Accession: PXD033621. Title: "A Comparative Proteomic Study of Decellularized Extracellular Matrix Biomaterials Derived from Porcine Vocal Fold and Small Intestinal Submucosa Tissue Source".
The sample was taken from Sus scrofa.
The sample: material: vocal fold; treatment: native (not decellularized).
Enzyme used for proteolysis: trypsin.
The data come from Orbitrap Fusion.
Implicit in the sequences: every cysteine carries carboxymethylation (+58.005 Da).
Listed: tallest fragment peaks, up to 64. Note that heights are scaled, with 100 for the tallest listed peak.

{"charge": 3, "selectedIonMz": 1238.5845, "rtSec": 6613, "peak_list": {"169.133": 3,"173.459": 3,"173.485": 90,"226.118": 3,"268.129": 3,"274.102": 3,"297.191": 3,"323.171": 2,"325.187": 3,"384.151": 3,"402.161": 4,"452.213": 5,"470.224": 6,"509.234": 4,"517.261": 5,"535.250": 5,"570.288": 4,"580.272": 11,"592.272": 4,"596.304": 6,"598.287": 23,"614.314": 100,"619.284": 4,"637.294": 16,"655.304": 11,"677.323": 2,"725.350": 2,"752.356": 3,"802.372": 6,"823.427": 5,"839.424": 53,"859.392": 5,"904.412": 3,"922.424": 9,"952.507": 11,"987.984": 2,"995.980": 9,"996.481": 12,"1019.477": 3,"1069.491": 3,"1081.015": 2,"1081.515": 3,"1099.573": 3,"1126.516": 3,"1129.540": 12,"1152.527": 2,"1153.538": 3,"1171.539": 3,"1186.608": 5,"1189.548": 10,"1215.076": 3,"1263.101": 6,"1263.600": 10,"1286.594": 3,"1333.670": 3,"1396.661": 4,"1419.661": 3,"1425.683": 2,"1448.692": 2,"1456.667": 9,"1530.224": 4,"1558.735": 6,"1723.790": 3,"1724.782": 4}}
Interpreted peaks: y7 823.427, y21^2 1153.538, y30^2 1530.224, y31^2 +G 1558.735, b3 +TGD 274.102, b5 +AG 402.161, b7 +PV 598.287, b8 +G 655.304, b9 +P 752.356, b5-H2O 384.151, b7-H2O 580.272, b8-H2O 637.294, b16-H2O 1333.670, a7 570.288
Best hit: TGDAGPVGPPGPPGPPGPPGPPSGGFDFS[Phospho]FLPQPPQEK
How sure: 0.45
Other candidates: other (0.55)
Observed mass: 3712.732 Da